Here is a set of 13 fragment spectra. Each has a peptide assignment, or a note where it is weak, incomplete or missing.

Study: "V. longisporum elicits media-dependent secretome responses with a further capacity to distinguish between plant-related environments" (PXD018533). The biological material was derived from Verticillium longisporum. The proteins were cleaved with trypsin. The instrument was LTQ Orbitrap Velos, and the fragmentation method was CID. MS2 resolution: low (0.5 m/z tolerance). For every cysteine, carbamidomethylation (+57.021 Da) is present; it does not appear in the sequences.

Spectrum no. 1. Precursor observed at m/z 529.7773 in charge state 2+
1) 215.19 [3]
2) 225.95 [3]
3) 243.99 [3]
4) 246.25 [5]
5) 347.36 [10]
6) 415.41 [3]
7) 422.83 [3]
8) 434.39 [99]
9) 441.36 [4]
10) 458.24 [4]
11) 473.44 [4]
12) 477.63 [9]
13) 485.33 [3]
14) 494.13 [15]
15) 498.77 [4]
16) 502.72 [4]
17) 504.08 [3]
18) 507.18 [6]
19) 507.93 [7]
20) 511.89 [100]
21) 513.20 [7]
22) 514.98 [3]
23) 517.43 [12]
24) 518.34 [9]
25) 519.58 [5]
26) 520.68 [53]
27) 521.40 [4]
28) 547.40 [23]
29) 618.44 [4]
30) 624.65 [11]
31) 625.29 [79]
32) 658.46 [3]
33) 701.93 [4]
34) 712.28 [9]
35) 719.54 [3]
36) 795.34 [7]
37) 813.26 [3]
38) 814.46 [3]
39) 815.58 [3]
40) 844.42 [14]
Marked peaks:
246.25,y(2) +AR
347.36,y(3) +T
434.39,y(4) +S
547.40,y(5) +I
618.44,y(6) +A
719.54,y(7) +T
441.36,b(4)
625.29,b(6) +AI
712.28,b(7) +S
494.13,b(5)-H2O
795.34,b(8)-H2O
520.68,precursor-H2O²⁺
Candidate: [Gln->pyro-Glu]-QVETAISTAR
Assignment confidence: confident
Other contenders: n/a

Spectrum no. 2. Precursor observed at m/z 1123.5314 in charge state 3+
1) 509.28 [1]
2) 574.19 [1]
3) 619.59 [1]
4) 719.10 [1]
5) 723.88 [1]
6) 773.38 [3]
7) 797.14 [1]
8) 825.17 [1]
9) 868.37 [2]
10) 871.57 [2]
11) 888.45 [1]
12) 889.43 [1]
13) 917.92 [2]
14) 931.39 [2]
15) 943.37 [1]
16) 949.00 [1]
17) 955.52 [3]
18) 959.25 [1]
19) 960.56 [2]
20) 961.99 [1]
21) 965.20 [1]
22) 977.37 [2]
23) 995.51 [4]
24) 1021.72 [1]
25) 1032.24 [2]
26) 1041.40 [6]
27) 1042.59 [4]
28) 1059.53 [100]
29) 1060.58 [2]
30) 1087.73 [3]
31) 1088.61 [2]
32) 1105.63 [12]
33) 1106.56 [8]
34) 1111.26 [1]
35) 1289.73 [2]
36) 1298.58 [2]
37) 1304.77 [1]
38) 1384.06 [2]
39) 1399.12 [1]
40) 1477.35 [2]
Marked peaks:
773.38,y(6)
871.57,b(8)
1298.58,b(28)²⁺
1105.63,y(22)-H2O²⁺
Candidate: LISDEAEIGGVGEVAGGTAPVDTDGDGIPDAWER
Assignment confidence: possible
Other contenders: n/a

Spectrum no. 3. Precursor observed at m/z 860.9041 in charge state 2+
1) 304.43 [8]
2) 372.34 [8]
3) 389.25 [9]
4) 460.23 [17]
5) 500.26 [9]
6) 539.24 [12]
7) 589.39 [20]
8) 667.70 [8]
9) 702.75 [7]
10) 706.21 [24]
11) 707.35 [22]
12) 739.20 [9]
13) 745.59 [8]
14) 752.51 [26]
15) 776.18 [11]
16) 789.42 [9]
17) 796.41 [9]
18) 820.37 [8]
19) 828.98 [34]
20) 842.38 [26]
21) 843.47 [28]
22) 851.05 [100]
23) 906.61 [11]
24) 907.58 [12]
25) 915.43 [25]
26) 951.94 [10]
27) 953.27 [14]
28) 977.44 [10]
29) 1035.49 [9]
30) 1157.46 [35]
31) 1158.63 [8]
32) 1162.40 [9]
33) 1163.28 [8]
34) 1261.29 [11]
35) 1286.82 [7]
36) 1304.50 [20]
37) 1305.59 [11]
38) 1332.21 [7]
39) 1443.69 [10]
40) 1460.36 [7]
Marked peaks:
460.23,y(4)
589.39,y(5) +E
752.51,y(6) +Y
915.43,y(7) +Y
1157.46,y(9) +NQ
1304.50,y(10) +M[Oxidation]
702.75,y(11)²⁺ +V
776.18,y(12)²⁺ +F
1460.36,b(12)
372.34,y(3)-NH3
789.42,b(7)-NH3
1443.69,b(12)-NH3
389.25,y(3) or a(4)
1158.63,y(9) 13C
1305.59,y(10) 13C
Candidate: LGFVM[Oxidation]NQYYEAQNK
Assignment confidence: confident
Other contenders: n/a

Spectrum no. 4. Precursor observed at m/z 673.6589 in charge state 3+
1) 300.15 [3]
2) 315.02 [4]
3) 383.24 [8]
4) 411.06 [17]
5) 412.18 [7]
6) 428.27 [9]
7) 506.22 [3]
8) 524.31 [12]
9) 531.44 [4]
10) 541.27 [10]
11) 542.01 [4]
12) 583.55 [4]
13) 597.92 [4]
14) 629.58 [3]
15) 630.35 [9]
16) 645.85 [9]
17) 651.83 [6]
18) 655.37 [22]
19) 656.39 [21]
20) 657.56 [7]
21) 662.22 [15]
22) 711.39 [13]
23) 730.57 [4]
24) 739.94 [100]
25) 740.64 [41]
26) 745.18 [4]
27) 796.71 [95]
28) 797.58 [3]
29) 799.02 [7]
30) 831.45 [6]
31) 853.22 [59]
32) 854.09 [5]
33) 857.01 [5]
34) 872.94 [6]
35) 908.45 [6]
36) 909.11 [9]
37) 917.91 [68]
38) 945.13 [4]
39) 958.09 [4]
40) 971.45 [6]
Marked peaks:
831.45,y(7)
711.39,y(12)²⁺
739.94,y(13)²⁺ +G
796.71,y(14)²⁺ +L
853.22,y(15)²⁺ +L
917.91,y(16)²⁺ +E
315.02,b(3) +ANE
428.27,b(4) +L
541.27,b(5) +L
524.31,b(5)-NH3
Candidate: ANELLGADFAWFDVEGHK
Assignment confidence: probable
Other contenders: n/a

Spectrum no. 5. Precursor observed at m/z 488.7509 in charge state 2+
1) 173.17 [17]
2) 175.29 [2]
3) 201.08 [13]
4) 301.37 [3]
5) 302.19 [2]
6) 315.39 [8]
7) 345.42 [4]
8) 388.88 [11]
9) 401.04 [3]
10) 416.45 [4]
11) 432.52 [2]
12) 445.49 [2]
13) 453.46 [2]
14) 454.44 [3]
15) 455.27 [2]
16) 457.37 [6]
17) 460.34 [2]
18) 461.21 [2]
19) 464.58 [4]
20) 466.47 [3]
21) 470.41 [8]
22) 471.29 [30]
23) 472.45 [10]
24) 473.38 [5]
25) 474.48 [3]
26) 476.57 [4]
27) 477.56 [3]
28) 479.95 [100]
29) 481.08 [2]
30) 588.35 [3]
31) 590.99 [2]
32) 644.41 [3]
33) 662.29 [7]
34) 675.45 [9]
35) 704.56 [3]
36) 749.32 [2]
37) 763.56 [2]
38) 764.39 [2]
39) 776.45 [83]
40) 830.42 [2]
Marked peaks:
315.39,y(3) +PAK
416.45,y(4) +T
588.35,y(6) +DG
675.45,y(7) +S
776.45,y(8) +T
388.88,y(8)²⁺
201.08,b(2) +SI
662.29,b(7)
830.42,b(9) +PA
644.41,b(7)-H2O
173.17,a(2)
479.95,precursor-H2O²⁺
Candidate: SITSDGTPAK
Assignment confidence: confident
Other contenders: n/a

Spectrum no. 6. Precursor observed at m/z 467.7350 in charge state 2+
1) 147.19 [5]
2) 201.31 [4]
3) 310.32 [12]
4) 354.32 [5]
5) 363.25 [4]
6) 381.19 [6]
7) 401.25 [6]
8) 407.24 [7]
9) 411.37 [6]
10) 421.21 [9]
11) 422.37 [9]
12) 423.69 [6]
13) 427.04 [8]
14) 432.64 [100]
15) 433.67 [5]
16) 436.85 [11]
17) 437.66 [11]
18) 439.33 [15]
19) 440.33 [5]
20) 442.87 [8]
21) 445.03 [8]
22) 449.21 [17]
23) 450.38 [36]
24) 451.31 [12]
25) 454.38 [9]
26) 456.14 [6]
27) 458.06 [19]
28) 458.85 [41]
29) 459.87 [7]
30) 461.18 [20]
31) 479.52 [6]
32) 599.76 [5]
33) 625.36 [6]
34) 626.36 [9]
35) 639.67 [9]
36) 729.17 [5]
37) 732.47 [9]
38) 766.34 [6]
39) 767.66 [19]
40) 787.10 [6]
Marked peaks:
147.19,y(1) +K
310.32,y(2) +Y
439.33,y(3) +E
766.34,y(7)
432.64,y(8)²⁺ +P
625.36,b(7)
421.21,y(3)-H2O
458.85,precursor-H2O²⁺
440.33,y(3) 13C
Candidate: APGAAQEYK
Assignment confidence: probable
Other contenders: n/a

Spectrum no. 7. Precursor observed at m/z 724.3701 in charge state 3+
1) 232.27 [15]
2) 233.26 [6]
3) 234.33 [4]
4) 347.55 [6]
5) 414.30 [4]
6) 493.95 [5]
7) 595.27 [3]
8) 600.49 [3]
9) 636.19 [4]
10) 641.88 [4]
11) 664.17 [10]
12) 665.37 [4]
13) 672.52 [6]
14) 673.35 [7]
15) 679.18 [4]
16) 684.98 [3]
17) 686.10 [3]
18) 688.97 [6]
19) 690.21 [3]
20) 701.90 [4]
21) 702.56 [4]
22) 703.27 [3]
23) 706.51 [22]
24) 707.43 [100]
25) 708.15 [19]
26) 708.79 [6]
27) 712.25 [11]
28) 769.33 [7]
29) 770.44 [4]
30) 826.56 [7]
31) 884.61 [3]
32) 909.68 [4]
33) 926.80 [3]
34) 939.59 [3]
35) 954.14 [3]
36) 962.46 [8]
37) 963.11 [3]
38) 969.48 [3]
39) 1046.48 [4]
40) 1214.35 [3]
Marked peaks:
712.25,y(6)
769.33,y(7) +G
826.56,y(8) +G
939.59,y(9) +L
1046.48,b(10)
673.35,b(13)²⁺ +VSL
664.17,b(13)-H2O²⁺
Candidate: VAGDEVAQLYVSLGGPDDPIR
Assignment confidence: probable
Other contenders: n/a

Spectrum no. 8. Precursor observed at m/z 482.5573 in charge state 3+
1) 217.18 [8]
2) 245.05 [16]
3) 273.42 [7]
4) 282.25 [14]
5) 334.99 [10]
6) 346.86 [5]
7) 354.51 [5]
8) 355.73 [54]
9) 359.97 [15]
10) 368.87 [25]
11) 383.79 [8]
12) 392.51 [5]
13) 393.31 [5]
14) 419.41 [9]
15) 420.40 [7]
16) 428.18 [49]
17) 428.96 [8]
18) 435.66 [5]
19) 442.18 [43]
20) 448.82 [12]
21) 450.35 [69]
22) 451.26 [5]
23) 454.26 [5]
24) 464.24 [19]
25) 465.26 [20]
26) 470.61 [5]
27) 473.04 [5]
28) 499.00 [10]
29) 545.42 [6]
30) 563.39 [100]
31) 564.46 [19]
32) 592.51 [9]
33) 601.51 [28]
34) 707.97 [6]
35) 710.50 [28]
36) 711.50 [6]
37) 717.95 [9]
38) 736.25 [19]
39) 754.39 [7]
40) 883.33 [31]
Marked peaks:
334.99,y(3) +TSK
450.35,y(4) +D
563.39,y(5) +L
282.25,y(5)²⁺
710.50,y(6) +F
355.73,y(6)²⁺
448.82,y(7)²⁺ +W
601.51,y(10)²⁺ +FAS
245.05,b(2) +DE
736.25,b(6)
368.87,b(6)²⁺
883.33,b(7) +F
442.18,b(7)²⁺
499.00,b(8)²⁺ +L
545.42,y(5)-H2O
346.86,y(6)-H2O²⁺
592.51,y(10)-H2O²⁺
217.18,y(2)-NH3 or a(2)
451.26,y(4) 13C
564.46,y(5) 13C
711.50,y(6) 13C
Candidate: DEFASWFLDTSK
Assignment confidence: confident
Other contenders: n/a

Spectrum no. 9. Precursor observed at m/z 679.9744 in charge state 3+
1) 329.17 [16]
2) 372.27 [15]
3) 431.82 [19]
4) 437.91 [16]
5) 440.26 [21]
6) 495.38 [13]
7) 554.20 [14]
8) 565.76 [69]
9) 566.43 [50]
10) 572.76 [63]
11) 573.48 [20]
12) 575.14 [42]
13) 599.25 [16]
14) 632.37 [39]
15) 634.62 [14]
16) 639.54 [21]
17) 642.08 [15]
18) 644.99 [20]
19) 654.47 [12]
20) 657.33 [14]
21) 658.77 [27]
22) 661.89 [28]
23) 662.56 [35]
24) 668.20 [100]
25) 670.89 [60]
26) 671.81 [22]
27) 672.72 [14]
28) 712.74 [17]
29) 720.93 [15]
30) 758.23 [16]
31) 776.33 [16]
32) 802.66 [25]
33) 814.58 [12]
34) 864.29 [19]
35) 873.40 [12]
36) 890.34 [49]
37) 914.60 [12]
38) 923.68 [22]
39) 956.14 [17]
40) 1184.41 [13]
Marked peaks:
668.20,y(5)
440.26,y(7)²⁺ +PN
575.14,y(10)²⁺ +PDG
776.33,b(8)
890.34,b(9) +N
565.76,y(10)-H2O²⁺
657.33,b(7)-H2O
758.23,b(8)-H2O
Candidate: VFGTAAQTNPDGPNACDFR
Assignment confidence: possible
Other contenders: n/a

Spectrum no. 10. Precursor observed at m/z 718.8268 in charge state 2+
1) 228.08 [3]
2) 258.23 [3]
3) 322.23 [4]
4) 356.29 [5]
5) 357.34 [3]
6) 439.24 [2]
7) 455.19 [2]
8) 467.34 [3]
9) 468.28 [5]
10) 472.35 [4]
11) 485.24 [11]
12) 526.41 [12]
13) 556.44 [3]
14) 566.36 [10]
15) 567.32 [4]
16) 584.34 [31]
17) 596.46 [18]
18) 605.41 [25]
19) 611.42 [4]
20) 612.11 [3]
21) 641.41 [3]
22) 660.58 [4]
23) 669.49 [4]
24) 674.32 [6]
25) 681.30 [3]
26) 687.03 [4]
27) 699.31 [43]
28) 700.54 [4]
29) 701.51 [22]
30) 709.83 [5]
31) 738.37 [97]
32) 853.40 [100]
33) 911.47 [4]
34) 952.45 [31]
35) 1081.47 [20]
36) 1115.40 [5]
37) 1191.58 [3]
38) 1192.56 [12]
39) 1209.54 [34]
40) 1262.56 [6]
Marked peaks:
322.23,y(2) +FR
526.41,y(4) +GM[Oxidation]
641.41,y(5) +D
738.37,y(6) +P
853.40,y(7) +D
952.45,y(8) +V
1081.47,y(9) +E
1209.54,y(10) +Q
605.41,y(10)²⁺
669.49,y(11)²⁺ +Q
228.08,b(2) +VQ
356.29,b(3) +Q
485.24,b(4) +E
584.34,b(5) +V
699.31,b(6) +D
911.47,b(8) +PD
1115.40,b(10) +GM[Oxidation]
1262.56,b(11) +F
1191.58,y(10)-H2O
1192.56,y(10)-NH3
596.46,y(10)-H2O²⁺
467.34,b(4)-H2O
468.28,b(4)-NH3
566.36,b(5)-H2O
681.30,b(6)-H2O
556.44,a(5)
709.83,precursor-H2O²⁺
Candidate: VQQEVDPDGM[Oxidation]FR
Assignment confidence: confident
Other contenders: n/a

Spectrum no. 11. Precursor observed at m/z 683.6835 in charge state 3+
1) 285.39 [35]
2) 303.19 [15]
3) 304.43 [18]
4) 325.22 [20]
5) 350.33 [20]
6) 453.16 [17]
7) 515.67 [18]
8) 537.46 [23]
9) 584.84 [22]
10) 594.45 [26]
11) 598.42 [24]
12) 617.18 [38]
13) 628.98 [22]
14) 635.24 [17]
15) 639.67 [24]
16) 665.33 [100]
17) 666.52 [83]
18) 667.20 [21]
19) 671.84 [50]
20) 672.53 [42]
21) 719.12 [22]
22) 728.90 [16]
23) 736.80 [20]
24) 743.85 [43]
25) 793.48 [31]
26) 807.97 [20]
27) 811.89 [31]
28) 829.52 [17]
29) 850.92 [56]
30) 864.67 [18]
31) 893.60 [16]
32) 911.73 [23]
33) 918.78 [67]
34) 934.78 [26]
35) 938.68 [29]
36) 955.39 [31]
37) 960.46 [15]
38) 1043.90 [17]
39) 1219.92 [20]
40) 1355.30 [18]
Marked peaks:
793.48,y(8)
864.67,y(9) +A
719.12,y(15)²⁺
918.78,y(20)²⁺
285.39,b(3) +NVA
628.98,b(14)²⁺
728.90,b(16)²⁺ +VT
960.46,y(10)-H2O
667.20,b(8)-NH3
Candidate: NVASAGLATTANNAVTNAGFGK
Assignment confidence: probable
Other contenders: n/a

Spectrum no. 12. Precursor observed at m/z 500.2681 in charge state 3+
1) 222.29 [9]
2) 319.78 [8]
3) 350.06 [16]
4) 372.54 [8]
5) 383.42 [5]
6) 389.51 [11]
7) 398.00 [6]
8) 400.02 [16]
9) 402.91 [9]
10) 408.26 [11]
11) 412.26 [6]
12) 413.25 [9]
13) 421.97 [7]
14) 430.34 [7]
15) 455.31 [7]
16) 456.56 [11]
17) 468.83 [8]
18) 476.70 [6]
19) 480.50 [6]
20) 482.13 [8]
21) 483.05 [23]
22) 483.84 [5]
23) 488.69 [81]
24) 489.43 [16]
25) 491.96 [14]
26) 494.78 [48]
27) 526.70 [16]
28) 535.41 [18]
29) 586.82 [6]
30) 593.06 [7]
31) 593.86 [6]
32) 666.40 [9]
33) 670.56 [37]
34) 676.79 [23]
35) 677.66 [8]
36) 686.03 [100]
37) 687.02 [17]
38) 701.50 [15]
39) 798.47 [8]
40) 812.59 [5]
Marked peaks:
408.26,y(3) +NFK
670.56,y(5) +YV
798.47,y(6) +K
400.02,y(6)²⁺
456.56,y(7)²⁺ +I
535.41,y(9)²⁺ +GT
593.06,y(10)²⁺ +D
686.03,y(12)²⁺ +GE
430.34,b(4)
701.50,b(7) +GTI
402.91,b(11)³⁺
489.43,y(4)-H2O
412.26,b(4)-H2O
413.25,b(4)-NH3
812.59,b(8)-NH3
676.79,b(12)²⁺ or y(12)-H2O²⁺
Candidate: KGEDGTIKYVNFK
Assignment confidence: confident
Other contenders: n/a

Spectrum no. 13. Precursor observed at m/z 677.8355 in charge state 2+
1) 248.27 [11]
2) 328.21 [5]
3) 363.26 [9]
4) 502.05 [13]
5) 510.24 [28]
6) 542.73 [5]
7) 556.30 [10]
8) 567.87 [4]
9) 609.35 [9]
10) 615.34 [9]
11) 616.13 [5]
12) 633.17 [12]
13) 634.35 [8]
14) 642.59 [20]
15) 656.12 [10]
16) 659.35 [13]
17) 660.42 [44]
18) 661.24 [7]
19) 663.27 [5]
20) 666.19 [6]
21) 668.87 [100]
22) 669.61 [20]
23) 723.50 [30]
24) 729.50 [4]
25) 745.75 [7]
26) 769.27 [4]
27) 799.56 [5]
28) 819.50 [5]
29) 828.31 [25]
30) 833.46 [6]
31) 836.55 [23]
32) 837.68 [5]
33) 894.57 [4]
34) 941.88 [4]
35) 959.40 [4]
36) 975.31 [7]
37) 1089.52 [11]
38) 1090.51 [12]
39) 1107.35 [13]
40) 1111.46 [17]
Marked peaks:
248.27,y(2) +TK
510.24,y(4) +FD
609.35,y(5) +V
723.50,y(6) +N
836.55,y(7) +L
1111.46,y(9) +FQ
556.30,y(9)²⁺
1107.35,b(9)
819.50,y(7)-NH3
502.05,b(4)-NH3
615.34,b(5)-NH3
729.50,b(6)-NH3
828.31,b(7)-NH3
1089.52,b(9)-H2O
1090.51,b(9)-NH3
363.26,y(3) or a(3)
668.87,precursor-H2O²⁺
837.68,y(7) 13C
Candidate: QDFQLNVFDTK
Assignment confidence: confident
Other contenders: n/a